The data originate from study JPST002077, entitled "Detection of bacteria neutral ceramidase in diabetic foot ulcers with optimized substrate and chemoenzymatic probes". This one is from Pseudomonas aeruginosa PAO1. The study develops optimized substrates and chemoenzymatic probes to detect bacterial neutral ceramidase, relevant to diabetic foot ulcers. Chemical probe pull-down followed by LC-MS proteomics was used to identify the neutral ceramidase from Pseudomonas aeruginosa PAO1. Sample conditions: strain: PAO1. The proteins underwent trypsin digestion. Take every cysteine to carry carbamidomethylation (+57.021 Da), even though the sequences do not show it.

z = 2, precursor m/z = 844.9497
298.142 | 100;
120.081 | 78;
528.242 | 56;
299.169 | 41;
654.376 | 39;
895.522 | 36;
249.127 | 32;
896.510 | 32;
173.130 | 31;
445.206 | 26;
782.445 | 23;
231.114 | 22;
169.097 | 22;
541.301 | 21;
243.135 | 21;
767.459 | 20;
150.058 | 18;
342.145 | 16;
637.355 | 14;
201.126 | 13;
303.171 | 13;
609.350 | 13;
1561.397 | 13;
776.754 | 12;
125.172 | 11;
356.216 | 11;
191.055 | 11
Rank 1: IGQLELLGAPAEFTVM [90%]
PTMs: none | Formula: C77H125N17O23S | Error: -0.4 ppm | Explained intensity: 54% | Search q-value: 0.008 | Source protein: Neutral ceramidase (PA0845, Q9I596) | Taxon: Pseudomonas aeruginosa | Cleavage: one end was not made by the enzyme | Order not shown by the fragments: I1-Q3, L4-E5, G8-A9, P10-T14
Assignments:
F immonium: 120.081
b3: 299.169
b6: 654.376
b9: 895.522
y2: 249.127
int PAEF: 445.206
y2-H2O: 231.114
int AP: 169.097
b5: 541.301
int LE: 243.135
b7: 767.459
y1: 150.058
b6-NH3: 637.355
int LEL: 356.216